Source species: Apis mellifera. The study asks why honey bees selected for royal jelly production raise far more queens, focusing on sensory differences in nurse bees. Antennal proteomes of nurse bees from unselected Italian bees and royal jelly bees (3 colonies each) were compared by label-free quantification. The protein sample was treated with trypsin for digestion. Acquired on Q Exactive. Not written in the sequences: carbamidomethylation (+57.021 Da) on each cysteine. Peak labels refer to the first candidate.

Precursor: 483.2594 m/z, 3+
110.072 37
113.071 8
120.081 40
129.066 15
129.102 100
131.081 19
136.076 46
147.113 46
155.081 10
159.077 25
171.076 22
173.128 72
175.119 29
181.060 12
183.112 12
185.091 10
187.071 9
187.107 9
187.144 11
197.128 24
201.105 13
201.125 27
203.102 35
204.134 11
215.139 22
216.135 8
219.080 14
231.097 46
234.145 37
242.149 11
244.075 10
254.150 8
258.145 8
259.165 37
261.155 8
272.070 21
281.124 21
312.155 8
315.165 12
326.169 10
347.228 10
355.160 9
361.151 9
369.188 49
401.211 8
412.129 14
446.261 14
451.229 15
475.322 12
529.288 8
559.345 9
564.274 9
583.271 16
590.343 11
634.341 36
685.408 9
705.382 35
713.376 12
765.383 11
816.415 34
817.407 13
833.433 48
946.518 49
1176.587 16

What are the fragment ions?
147.113 [y1], 234.145 [y2], 347.228 [y3], 475.322 [y4], 590.343 [y5], 705.382 [y6], 833.433 [y7], 946.518 [y8], 159.077 [b2], 129.102 [y1-H2O], 216.135 [y2-H2O], 816.415 [y7-NH3], 529.288 [y9-H2O++], 254.150 [b3-H2O], 131.081 [a2]

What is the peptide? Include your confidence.
* ASITEIQDDKISK (prob. 99%)

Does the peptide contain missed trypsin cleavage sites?
1: after K10.